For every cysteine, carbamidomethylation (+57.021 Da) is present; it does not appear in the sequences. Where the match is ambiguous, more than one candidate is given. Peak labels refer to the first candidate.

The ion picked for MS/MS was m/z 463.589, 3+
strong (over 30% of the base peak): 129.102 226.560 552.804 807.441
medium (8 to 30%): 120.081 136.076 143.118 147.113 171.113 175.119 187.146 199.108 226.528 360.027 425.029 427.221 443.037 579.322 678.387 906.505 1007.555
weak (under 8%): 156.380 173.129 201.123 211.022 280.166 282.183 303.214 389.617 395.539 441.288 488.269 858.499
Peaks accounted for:
175.119: y1
303.214: y2
579.322: y4
678.387: y5
807.441: y6
906.505: y7
1007.555: y8
552.804: y9++
171.113: b2
143.118: a2
427.221: int(PTVE)
120.081: immonium F
Best candidate: IGNPTVEVFEKR
Est. probability: 99%
Runners-up: none
Chemical formula: C62H101N17O19
Calculated monoisotopic mass: 1387.7460 Da
Bonds covered: 9 of 11
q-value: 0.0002
Measured neutral mass: 1387.745 Da
Residues whose order the peaks leave open: I1-G2, F9-E10

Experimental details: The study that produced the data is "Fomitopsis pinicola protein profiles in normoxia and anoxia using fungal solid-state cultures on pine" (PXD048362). The sample was taken from Fomitopsis pinicola. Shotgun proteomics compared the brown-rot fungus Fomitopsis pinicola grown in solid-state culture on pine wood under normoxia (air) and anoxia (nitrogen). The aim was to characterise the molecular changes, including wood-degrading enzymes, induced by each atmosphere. The protease used was trypsin. Spectrometer: Orbitrap Exploris 480.